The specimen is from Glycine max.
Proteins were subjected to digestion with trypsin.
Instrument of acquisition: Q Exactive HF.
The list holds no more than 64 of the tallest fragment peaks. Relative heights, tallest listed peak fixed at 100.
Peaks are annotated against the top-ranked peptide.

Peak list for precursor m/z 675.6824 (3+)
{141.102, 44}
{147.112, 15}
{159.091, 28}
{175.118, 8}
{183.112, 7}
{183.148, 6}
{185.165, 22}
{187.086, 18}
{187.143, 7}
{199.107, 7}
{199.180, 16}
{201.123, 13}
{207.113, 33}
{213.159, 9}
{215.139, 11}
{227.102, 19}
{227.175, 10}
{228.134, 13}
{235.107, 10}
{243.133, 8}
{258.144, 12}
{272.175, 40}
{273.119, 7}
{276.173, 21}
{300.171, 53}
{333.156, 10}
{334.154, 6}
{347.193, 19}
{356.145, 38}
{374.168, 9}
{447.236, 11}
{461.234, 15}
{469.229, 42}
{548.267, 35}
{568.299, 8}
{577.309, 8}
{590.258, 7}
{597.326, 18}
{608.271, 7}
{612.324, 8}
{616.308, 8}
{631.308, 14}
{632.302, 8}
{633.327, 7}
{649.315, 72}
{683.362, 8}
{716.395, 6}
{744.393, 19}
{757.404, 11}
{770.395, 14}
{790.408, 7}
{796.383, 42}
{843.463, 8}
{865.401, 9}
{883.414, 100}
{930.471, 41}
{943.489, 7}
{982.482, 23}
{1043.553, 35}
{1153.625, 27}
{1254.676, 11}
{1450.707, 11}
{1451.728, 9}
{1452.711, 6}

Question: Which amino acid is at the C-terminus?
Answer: K, lysine.

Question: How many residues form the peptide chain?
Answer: 17 amino acid residues.

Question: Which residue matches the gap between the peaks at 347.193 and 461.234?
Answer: The observed gap, 114.041, agrees with the residue mass of asparagine (N), 114.043.

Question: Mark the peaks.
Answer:
- 147.112: y1 +K
- 347.193: y3 +AE
- 461.234: y4 +N
- 548.267: y5 +S
- 649.315: y6 +T
- 796.383: y7 +F
- 883.414: y8 +S
- 982.482: y9 +V
- 1450.707: y13
- 300.171: b2 +LW
- 447.236: b3 +F
- 930.471: b7
- 1043.553: b8 +L
- 258.144: y2-H2O
- 631.308: y6-H2O
- 865.401: y8-H2O
- 272.175: a2
- 185.165: internal-LV-CO
- 199.107: internal-PE-CO
- 207.113: internal-SF-CO
- 213.159: internal-LV
- 215.139: internal-EL-CO
- 227.102: internal-PE
- 235.107: internal-SF
- 243.133: internal-EL
- 273.119: internal-SNA
- 334.154: internal-WF
- 356.145: internal-PEE
- 374.168: internal-TSNA
- 469.229: internal-PEEL
- 568.299: internal-PEELV
- 159.091: imm. W

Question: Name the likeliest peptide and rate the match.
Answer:
* LWFKPEELVSFTSNAEK, probability 0.99